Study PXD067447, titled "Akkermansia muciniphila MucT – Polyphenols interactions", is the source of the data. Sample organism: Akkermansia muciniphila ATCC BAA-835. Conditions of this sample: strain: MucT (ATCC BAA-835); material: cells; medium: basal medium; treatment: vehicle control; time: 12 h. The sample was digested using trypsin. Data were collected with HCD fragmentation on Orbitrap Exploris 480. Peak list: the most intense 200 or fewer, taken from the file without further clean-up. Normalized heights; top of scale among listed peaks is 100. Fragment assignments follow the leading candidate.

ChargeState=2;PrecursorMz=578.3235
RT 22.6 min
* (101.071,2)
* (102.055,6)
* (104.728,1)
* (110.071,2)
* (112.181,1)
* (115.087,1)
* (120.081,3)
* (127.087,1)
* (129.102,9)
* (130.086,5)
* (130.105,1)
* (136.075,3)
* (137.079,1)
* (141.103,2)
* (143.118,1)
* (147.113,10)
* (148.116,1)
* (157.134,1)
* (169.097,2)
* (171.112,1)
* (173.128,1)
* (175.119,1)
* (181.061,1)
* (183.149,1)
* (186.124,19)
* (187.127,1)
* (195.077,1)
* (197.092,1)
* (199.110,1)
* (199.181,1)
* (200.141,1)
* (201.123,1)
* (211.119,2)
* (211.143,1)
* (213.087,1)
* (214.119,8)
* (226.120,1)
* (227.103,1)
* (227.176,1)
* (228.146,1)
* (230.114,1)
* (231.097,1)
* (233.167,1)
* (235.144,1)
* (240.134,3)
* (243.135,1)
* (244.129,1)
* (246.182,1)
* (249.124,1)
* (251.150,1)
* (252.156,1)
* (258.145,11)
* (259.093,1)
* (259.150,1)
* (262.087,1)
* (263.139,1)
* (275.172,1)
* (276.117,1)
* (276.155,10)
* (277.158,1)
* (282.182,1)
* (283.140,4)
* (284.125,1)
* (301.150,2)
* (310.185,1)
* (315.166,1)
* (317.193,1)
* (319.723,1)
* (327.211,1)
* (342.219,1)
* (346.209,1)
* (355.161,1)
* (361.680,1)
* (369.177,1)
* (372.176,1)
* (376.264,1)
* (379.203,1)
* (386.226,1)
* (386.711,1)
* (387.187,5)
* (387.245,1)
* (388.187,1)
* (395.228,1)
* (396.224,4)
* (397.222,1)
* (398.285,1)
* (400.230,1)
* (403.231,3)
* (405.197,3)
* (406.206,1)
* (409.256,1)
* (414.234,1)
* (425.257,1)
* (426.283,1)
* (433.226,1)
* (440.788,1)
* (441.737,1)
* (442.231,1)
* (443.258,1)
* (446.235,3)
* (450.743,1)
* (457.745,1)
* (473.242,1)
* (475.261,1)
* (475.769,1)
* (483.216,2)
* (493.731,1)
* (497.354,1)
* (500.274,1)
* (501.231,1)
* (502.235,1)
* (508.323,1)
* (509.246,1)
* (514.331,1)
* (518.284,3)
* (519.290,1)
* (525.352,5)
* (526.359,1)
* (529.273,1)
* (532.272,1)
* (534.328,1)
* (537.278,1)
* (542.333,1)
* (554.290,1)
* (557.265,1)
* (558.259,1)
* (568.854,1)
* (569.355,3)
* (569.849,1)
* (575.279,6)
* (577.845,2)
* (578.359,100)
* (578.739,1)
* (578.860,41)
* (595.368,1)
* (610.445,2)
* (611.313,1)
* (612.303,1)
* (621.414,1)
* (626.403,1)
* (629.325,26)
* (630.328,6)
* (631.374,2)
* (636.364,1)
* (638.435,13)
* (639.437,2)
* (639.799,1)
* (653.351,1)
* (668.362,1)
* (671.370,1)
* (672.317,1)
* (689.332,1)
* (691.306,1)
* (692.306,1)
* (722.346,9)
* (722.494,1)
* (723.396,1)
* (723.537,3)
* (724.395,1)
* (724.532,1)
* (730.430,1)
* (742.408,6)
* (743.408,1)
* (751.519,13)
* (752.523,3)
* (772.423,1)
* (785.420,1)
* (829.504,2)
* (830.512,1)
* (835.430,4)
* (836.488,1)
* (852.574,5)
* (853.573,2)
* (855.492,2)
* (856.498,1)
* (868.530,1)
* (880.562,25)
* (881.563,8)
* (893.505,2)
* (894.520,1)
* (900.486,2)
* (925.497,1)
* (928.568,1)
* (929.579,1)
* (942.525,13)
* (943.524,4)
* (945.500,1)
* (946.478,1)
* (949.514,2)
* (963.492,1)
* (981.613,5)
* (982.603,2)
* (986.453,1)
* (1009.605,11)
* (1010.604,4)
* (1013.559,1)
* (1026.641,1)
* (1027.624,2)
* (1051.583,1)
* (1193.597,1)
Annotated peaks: 101.071: imm(Q), 102.055: imm(E), 129.102: y1-H2O, 130.086: y1-NH3, 130.105: y1-H2O iso1, 147.113: y1, 148.116: y1 iso1, 186.124: a2, 187.127: a2 iso1, 197.092: b2-NH3, 214.119: b2, 258.145: y2-NH3, 259.150: y2-NH3 iso1, 275.172: y2, 283.140: b3-H2O, 284.125: b3-NH3, 301.150: b3, 315.166: y6²⁺, 346.209: y3, 355.161: int(PEGA), 396.224: b4-H2O, 403.231: y4, 414.234: b4, 483.216: int(PEGAQ), 532.272: y5, 611.313: y6-H2O, 612.303: y6-NH3, 629.325: y6, 630.328: y6 iso1, 724.395: y7-H2O, 742.408: y7, 743.408: y7 iso1, 855.492: y8, 856.498: y8 iso1, 925.497: y9-NH3, 942.525: y9, 943.524: y9 iso1
ID: NVSLIPEGAQK (high)
Modifications: none
Formula: C50H86N14O17
Explained intensity: 28%
Source protein: ATP-dependent zinc metalloprotease FtsH (ftsH, B2UMY1)
Protein positions: 142-152
Taxon: Akkermansia muciniphila
Neutral mass: 1154.632 Da
Stretches of unproven order: N1-V2
Probably mixed in: ARVVVLLEEK (2+, m/z 578.36): 228.146: b2, 276.155: y2, 327.211: b3, 405.197: y3, 426.283: b4, 518.284: y4, 525.352: b5, 638.435: b6, 730.430: y6, 751.519: b7, 829.504: y7, 880.562: b8, 928.568: y8, 1009.605: b9